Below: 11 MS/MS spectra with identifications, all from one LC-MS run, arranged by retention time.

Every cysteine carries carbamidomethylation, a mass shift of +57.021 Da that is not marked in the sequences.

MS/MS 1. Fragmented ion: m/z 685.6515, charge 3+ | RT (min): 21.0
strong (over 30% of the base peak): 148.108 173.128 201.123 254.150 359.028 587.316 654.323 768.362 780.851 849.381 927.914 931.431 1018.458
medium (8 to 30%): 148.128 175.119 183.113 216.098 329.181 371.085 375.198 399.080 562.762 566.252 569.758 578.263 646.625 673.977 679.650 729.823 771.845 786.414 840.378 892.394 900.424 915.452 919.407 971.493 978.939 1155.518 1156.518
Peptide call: VTASHTTAMHSYNGAYTSR
Chance of being right: 99%
Precursor mass error: +2.5 ppm
Backbone bonds with an ion: 9 of 18
Species: Escherichia coli
Neutral mass: 2053.933 Da
What each peak is:
173.128 → a2
175.119 → y1
183.113 → b2-H2O
201.123 → b2
254.150 → b3-H2O
562.762 → b11^2+
578.263 → y10^2+
654.323 → y6
679.650 → p-H2O^3+
729.823 → b14^2+
768.362 → y7
892.394 → y16^2+
900.424 → b9
919.407 → y17-NH3^2+
927.914 → y17^2+
931.431 → y8
1018.458 → y9
1155.518 → y10
1156.518 → y10 13C

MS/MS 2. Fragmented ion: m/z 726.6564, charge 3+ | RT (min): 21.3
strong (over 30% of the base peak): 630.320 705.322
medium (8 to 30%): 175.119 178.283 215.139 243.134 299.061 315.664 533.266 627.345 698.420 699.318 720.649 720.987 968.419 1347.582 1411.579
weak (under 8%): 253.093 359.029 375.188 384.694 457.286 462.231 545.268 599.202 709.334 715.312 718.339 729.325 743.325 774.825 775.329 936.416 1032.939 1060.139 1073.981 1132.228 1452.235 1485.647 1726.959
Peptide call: LEEGRQSSM[Oxidation]FDDHPASAER
Chance of being right: 90%
Precursor mass error: +1.4 ppm
Backbone bonds with an ion: 7 of 18
Species: Escherichia coli
Neutral mass: 2176.947 Da
What each peak is:
175.119 → y1
215.139 → a2
243.134 → b2
253.093 → DH internal
315.664 → y6^2+
375.188 → y7-H2O^2+
462.231 → y4
533.266 → y5
630.320 → y6
705.322 → p-CH4SO^3+
720.649 → p-H2O^3+
720.987 → p-NH3^3+
774.825 → b13^2+
775.329 → b13^2+ 13C
936.416 → y17-CH4SO^2+
968.419 → y17^2+
1032.939 → y18^2+
1347.582 → b12-CH4SO
1411.579 → b12

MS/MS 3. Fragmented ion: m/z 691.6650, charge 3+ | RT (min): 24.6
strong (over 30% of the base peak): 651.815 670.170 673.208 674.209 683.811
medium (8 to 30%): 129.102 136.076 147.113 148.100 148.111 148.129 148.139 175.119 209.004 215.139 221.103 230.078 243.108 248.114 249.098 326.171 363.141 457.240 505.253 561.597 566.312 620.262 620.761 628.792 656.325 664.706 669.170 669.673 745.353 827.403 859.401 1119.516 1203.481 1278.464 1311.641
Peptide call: INQTSAM[Oxidation]PEKTDVHWSGR
Chance of being right: 90%
Precursor mass error: -0.7 ppm
Backbone bonds with an ion: 5 of 17
Species: Escherichia coli
Neutral mass: 2071.973 Da
What each peak is:
175.119 → y1
457.240 → b4
505.253 → y4
656.325 → y11^2+
859.401 → b8
1311.641 → y11

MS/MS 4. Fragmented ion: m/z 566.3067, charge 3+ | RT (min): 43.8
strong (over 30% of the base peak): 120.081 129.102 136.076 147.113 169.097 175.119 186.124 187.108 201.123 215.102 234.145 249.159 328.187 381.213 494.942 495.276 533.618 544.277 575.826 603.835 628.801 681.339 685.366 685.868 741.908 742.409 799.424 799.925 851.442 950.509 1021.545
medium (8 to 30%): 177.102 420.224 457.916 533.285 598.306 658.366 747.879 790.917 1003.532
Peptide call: VDLYGKAVGLHYFSK
Chance of being right: 99%
Precursor mass error: -0.1 ppm
Backbone bonds with an ion: 12 of 14
Species: Escherichia coli
Neutral mass: 1695.898 Da
What each peak is:
120.081 → Imm-F
129.102 → y1-H2O
136.076 → Imm-Y
147.113 → y1
186.124 → GK internal
187.108 → a2
215.102 → b2
234.145 → y2
328.187 → b3
381.213 → y3
420.224 → YGKA internal
494.942 → y13^3+
495.276 → y13^3+ 13C
533.285 → y14^3+
533.618 → y14^3+ 13C
544.277 → y4
603.835 → y11^2+
681.339 → y5
685.366 → y12^2+
685.868 → y12^2+ 13C
741.908 → y13^2+
742.409 → y13^2+ 13C
799.424 → y14^2+
799.925 → y14^2+ 13C
851.442 → y7
950.509 → y8
1003.532 → y9-H2O
1021.545 → y9

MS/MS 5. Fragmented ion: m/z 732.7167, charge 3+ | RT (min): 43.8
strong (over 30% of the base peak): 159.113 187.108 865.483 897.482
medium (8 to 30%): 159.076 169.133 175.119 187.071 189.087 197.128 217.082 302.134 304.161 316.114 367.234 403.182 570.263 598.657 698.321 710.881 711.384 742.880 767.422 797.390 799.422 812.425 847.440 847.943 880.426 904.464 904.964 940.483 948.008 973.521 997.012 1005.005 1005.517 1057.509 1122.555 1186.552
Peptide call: SVDTPVIGLKELM[Oxidation]VQHEER
Chance of being right: 99%
Precursor mass error: +1.2 ppm
Backbone bonds with an ion: 12 of 18
Species: Escherichia coli
Neutral mass: 2195.128 Da
What each peak is:
159.113 → a2
169.133 → PV-CO internal
175.119 → y1
187.108 → b2
189.087 → DT-CO internal
197.128 → PV internal
217.082 → DT internal
302.134 → b3
304.161 → y2
367.234 → PVIG internal
403.182 → b4
570.263 → y4
698.321 → y5
710.881 → y12-CH4SO^2+
711.384 → p-CH4SO^3+
742.880 → y12^2+
767.422 → y13-CH4SO^2+
797.390 → y6
799.422 → y13^2+
865.483 → y15-CH4SO^2+
880.426 → y7-CH4SO
897.482 → y15^2+
948.008 → y16^2+
973.521 → y17-CH4SO^2+
997.012 → y17-NH3^2+
1005.517 → y17^2+
1057.509 → y8
1122.555 → y9-CH4SO
1186.552 → y9

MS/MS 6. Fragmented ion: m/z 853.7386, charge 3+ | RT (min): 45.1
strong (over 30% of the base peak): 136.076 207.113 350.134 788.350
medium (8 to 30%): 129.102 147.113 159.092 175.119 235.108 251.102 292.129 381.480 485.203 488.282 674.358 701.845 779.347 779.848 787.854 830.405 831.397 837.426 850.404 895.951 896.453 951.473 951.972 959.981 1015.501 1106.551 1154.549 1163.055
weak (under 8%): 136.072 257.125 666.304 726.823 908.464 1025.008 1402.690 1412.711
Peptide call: YADYQQIQFNHDKAYWNNLK
Chance of being right: 99%
Precursor mass error: -1.5 ppm
Backbone bonds with an ion: 10 of 19
Species: Escherichia coli
Neutral mass: 2558.194 Da
What each peak is:
129.102 → y1-H2O
136.076 → Imm-Y
147.113 → y1
159.092 → Imm-W
207.113 → a2
235.108 → b2
257.125 → QQ internal
292.129 → YQ internal
350.134 → b3
488.282 → y4
674.358 → y5
701.845 → y11^2+
830.405 → y13-H2O^2+
837.426 → y6
895.951 → y14^2+
896.453 → y14^2+ 13C
908.464 → y7
951.473 → y15-NH3^2+
951.972 → y15-NH3^2+ 13C
959.981 → y15^2+
1015.501 → y16-NH3^2+
1154.549 → y18-NH3^2+
1163.055 → y18^2+
1402.690 → y11

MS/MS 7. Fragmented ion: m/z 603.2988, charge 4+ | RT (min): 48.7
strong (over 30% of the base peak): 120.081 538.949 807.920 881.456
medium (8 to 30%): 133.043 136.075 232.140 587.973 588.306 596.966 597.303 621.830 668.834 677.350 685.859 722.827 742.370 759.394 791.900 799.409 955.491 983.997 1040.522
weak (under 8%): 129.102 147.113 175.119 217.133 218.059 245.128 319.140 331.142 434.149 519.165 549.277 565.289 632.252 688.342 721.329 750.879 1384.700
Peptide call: IGCNGFFPFQIRPGKNETDGR
Chance of being right: 90%
Precursor mass error: +0.5 ppm
Backbone bonds with an ion: 9 of 20
Species: Escherichia coli
Neutral mass: 2409.166 Da
What each peak is:
120.081 → Imm-F
133.043 → Imm-C(cam)
175.119 → y1
217.133 → FP-CO internal
218.059 → GC internal
232.140 → y2
245.128 → FP internal
319.140 → NGF internal
331.142 → b3
538.949 → y14^3+
565.289 → y10^2+
587.973 → y15^3+
588.306 → y15^3+ 13C
621.830 → y11^2+
632.252 → b6-NH3
677.350 → y12-NH3^2+
685.859 → y12^2+
750.879 → y13-NH3^2+
759.394 → y13^2+
799.409 → y14-NH3^2+
807.920 → y14^2+
881.456 → y15^2+
1040.522 → y18^2+

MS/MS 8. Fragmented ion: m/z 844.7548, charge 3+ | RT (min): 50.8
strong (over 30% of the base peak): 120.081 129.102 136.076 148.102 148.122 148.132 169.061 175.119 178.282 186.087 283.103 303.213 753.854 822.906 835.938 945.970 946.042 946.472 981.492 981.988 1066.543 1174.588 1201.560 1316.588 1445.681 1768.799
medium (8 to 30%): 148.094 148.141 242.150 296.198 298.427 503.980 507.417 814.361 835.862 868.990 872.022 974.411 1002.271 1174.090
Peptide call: GQNTGIAFVSLKDWADRPGEENK
Chance of being right: 90%
Precursor mass error: +0.8 ppm
Backbone bonds with an ion: 7 of 22
Species: Escherichia coli
Neutral mass: 2531.243 Da
What each peak is:
120.081 → Imm-F
129.102 → y1-H2O
169.061 → b2-NH3
186.087 → b2
242.150 → GIA internal
283.103 → b3-NH3
822.906 → y14^2+
945.970 → y16^2+
946.472 → y16^2+ 13C
981.492 → y17^2+
981.988 → y17^2+ 13C
1066.543 → y19^2+
1174.090 → y21^2+
1174.588 → y21^2+ 13C
1201.560 → y10
1316.588 → y11

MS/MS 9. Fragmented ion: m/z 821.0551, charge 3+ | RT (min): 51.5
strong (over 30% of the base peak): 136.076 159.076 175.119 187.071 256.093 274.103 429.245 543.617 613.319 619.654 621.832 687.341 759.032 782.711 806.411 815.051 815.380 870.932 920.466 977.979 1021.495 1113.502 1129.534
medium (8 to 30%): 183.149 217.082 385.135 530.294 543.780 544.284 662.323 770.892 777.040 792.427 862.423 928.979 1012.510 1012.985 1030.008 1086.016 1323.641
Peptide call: DASESDVEASLDRLNRWNNNR
Chance of being right: 90%
Precursor mass error: +2.3 ppm
Backbone bonds with an ion: 8 of 20
Species: Escherichia coli
Neutral mass: 2460.143 Da
What each peak is:
159.076 → a2
175.119 → y1
187.071 → b2
217.082 → SE internal
256.093 → b3-H2O
274.103 → b3
385.135 → b4-H2O
543.780 → y8^2+
544.284 → y8^2+ 13C
613.319 → y9-NH3^2+
621.832 → y9^2+
759.032 → y19^3+
770.892 → y12-NH3^2+
782.711 → y20^3+
806.411 → y13-NH3^2+
815.051 → p-H2O^3+
815.380 → p-NH3^3+
870.932 → y14-NH3^2+
920.466 → y15-NH3^2+
928.979 → y15^2+
977.979 → y16-NH3^2+
1021.495 → y17-NH3^2+
1030.008 → y17^2+
1086.016 → y18-NH3^2+
1129.534 → y19-NH3^2+

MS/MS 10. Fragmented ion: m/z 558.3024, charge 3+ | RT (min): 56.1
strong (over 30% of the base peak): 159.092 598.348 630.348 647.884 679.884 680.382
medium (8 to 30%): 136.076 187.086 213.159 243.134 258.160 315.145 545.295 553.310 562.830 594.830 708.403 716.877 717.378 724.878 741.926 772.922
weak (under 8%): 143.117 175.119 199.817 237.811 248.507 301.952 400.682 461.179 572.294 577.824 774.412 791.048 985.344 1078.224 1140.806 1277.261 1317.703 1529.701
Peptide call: GAWVAVVNRVEGM[Oxidation]LR
Chance of being right: 90%
Precursor mass error: -1.5 ppm
Backbone bonds with an ion: 6 of 14
Species: Escherichia coli
Neutral mass: 1671.885 Da
What each peak is:
159.092 → Imm-W
175.119 → y1
315.145 → b3
545.295 → y9^2+
562.830 → y10-CH4SO^2+
594.830 → y10^2+
598.348 → y11-CH4SO^2+
630.348 → y11^2+
647.884 → y12-CH4SO^2+
679.884 → y12^2+
680.382 → y12^2+ 13C
772.922 → y13^2+

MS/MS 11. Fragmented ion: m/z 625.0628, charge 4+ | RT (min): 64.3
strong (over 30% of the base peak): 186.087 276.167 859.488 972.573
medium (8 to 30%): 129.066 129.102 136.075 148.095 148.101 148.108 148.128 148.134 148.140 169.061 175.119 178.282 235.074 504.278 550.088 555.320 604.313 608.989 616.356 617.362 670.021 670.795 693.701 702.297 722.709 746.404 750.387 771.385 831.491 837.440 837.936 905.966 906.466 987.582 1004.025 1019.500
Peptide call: GQM[Oxidation]SAPVHSSFGWHLIELLDTR
Chance of being right: 99%
Precursor mass error: +0.0 ppm
Backbone bonds with an ion: 12 of 21
Species: Escherichia coli
Neutral mass: 2496.222 Da
What each peak is:
169.061 → b2-NH3
175.119 → y1
186.087 → b2
235.074 → M[Oxidation]S internal
276.167 → y2
504.278 → y4
555.320 → y9^2+
604.313 → y15^3+
617.362 → y5
746.404 → y6
771.385 → y20^3+
837.440 → y14^2+
837.936 → y14^2+ 13C
859.488 → y7
905.966 → y15^2+
906.466 → y15^2+ 13C
972.573 → y8
1004.025 → y17^2+

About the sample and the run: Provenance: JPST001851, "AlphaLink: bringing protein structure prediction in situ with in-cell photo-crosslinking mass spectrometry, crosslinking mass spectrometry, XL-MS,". Sample from Escherichia coli. Conditions of this sample: run type: fraction series; strain: K12; material: cells; treatment: photo-leucine labelling and in-cell UV crosslinking; dose: 0.75 mM photo-leucine; time: 22 h growth; medium: M9 minimal medium with 0.2% glucose; extract: membrane fraction, crosslinked peptides enriched by SCX and SEC; fraction: SCX20_SEC10. Proteins were proteolysed with trypsin. Measurements were performed with Orbitrap Fusion Lumos as the instrument.